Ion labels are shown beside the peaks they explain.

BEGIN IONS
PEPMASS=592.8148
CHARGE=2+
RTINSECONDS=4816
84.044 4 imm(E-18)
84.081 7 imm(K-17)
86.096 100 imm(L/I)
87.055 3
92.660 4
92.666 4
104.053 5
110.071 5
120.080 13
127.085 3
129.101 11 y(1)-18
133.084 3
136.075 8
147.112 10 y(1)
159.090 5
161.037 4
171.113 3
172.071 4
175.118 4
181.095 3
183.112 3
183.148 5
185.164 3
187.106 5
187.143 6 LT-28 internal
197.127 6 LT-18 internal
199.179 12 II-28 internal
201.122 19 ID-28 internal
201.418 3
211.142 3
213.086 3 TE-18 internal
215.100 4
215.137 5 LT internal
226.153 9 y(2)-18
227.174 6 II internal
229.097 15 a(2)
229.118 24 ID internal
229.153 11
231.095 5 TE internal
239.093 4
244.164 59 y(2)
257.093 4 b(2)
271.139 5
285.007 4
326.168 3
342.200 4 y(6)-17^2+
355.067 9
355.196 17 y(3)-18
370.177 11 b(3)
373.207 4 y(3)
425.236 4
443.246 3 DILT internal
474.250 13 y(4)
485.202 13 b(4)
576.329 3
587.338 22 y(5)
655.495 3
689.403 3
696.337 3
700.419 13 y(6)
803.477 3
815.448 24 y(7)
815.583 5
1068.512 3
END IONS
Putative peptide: C[Pyro-carbamidomethyl]IIDILTEPK
Conf.: 0.75
Neutral mass: 1183.615 Da

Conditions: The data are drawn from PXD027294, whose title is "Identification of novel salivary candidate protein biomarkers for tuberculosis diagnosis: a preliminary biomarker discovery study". Sample from Homo sapiens. The protease used was trypsin. Instrument = Q Exactive; fragmentation = HCD.